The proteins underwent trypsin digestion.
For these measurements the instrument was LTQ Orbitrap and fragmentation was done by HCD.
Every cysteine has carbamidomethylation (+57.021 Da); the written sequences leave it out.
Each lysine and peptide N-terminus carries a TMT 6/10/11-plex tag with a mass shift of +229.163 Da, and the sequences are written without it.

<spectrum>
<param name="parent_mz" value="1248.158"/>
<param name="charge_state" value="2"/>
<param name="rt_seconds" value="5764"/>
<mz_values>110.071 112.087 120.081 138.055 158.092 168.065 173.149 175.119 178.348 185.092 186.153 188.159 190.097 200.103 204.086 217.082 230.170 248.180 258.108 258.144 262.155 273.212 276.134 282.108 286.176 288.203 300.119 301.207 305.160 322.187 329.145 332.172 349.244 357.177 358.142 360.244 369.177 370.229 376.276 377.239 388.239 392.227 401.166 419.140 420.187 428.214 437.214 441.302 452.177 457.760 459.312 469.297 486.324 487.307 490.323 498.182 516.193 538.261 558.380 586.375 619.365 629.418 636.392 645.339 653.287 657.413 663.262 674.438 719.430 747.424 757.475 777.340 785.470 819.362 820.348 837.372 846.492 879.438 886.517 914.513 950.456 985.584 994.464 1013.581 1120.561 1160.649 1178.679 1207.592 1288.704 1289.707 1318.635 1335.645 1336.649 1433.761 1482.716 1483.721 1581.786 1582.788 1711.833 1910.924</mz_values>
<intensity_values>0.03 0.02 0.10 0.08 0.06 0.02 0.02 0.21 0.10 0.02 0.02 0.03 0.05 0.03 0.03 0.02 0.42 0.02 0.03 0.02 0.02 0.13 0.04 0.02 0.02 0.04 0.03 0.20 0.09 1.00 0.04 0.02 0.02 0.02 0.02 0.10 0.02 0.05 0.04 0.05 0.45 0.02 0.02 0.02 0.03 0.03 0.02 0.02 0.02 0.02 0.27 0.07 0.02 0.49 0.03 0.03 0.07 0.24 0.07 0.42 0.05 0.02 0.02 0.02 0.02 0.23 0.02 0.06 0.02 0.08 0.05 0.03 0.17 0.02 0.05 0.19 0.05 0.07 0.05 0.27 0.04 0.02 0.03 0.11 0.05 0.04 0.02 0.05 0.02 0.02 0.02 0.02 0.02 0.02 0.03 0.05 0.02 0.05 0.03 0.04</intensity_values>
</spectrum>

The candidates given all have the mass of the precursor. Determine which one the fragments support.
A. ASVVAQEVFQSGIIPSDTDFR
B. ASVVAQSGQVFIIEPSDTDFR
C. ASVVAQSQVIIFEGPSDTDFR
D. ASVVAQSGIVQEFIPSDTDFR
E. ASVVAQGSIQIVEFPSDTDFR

A: ASVVAQEVFQSGIIPSDTDFR.

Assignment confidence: probable
Annotated peaks: imm. R-NH3 = 112.087 | imm. F = 120.081 | y1-NH3 = 158.092 | y1 = 175.119 | int. PS = 185.092 | int. AQ = 200.103 | int. DT = 217.082 | cleaved tag = 230.170 | int. QE = 258.108 | int. SGI = 258.144 | a1 = 273.212 | int. FQ = 276.134 | int. PSD-H2O = 282.108 | int. SVV = 286.176 | int. PSD = 300.119 | b1 = 301.207 | y2-NH3 = 305.160 | y2 = 322.187 | int. AQE = 329.145 | int. QEV = 357.177 | a2 = 360.244 | b2-H2O = 370.229 | b2 = 388.239 | int. PSDT = 401.166 | int. SDTD = 419.140 | y3-NH3 = 420.187 | int. VAQE = 428.214 | y3 = 437.214 | a3 = 459.312 | b3-H2O = 469.297 | b3 = 487.307 | int. PSDTD = 516.193 | y4 = 538.261 | a4 = 558.380 | b4 = 586.375 | a5 = 629.418 | y5 = 653.287 | b5 = 657.413 | int. PSDTDF = 663.262 | a6 = 757.475 | b6 = 785.470 | y7-H2O = 819.362 | y7-NH3 = 820.348 | y7 = 837.372 | a7 = 886.517 | b7 = 914.513 | y8 = 950.456 | a8 = 985.584 | b8 = 1013.581 | y10 = 1120.561 | b9 = 1160.649 | y11 = 1207.592 | b10 = 1288.704 | b10+i = 1289.707 | y12-NH3 = 1318.635 | y12 = 1335.645 | y12+i = 1336.649 | y13 = 1482.716 | y13+i = 1483.721 | y14 = 1581.786